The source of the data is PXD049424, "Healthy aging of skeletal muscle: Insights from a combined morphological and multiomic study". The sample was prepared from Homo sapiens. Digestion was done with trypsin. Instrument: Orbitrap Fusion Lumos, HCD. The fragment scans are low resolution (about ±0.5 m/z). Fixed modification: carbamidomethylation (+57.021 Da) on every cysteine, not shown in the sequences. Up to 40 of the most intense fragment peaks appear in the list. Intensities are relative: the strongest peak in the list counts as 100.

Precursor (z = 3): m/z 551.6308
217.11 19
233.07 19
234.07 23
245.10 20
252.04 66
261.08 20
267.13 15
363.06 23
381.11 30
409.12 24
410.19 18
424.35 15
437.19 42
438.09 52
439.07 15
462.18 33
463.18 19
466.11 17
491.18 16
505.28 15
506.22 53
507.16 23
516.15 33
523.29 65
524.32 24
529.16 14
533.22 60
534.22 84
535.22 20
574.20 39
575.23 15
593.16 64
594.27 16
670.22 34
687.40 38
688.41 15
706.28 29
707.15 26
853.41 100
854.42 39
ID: LMNTNLIFIMVESK (prob. 0.99)
Theoretical neutral mass: 1651.8677 Da
Matched intensity: 38%
Bonds covered: 9 of 13
Protein: Voltage-dependent calcium channel subunit alpha-2/delta-1 (CACNA2D1, P54289)
Residues whose order the peaks leave open: L1-M2, N3-N5, S13-K14
Identified fragments: 234.07 is y2, 363.06 is y3, 462.18 is y4, 593.16 is y5, 706.28 is y6, 853.41 is y7, 245.10 is b2, 574.20 is b5, 687.40 is b6, 670.22 is b6-NH3, 217.11 is a2, 594.27 is y5 iso1, 688.41 is b6 iso1, 854.42 is y7 iso1